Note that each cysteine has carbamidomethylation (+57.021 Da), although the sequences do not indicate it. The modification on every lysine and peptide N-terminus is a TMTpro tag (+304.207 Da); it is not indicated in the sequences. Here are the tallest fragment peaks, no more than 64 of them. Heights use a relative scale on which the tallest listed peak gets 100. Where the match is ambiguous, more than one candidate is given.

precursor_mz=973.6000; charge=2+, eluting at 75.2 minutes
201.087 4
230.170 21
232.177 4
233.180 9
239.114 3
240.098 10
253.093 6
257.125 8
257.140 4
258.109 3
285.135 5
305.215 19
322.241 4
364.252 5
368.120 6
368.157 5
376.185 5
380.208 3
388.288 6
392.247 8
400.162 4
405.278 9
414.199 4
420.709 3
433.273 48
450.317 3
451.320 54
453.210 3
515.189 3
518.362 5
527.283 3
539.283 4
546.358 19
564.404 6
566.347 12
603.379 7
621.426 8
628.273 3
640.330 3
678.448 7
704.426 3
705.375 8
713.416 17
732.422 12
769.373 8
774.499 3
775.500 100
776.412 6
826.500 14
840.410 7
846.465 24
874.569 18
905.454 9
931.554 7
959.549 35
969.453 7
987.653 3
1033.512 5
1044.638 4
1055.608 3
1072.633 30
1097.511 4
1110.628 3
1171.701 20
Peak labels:
whole tag 305.215
a1 405.278
internal IGEN 414.199
b1 433.273
y1 451.320
a2 518.362
b2 546.358
y2 564.404
b3 603.379
y3 621.426
y4 678.448
a4 704.426
b4 732.422
y5 775.500
b5 846.465
y6 874.569
a6 931.554
b6 959.549
y7 987.653
a7 1044.638
b7-NH3 1055.608
b7 1072.633
b8 1171.701
Proposed sequence: QIGENLIVPGGIK (0.99)
PTMs: only the fixed ones
Molecular formula: C76[13C]14H154N18[15N]4O24
Precursor mass error: -0.2 ppm
Bonds covered: 12 of 12
From protein: Dihydropyrimidinase-related protein 4 (Dpysl4, Q62951)
Location: 36-48

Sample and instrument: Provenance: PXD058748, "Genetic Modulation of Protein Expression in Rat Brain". Material from Rattus norvegicus was analysed. The digesting enzyme was trypsin. Spectra were recorded on Orbitrap Fusion using HCD fragmentation.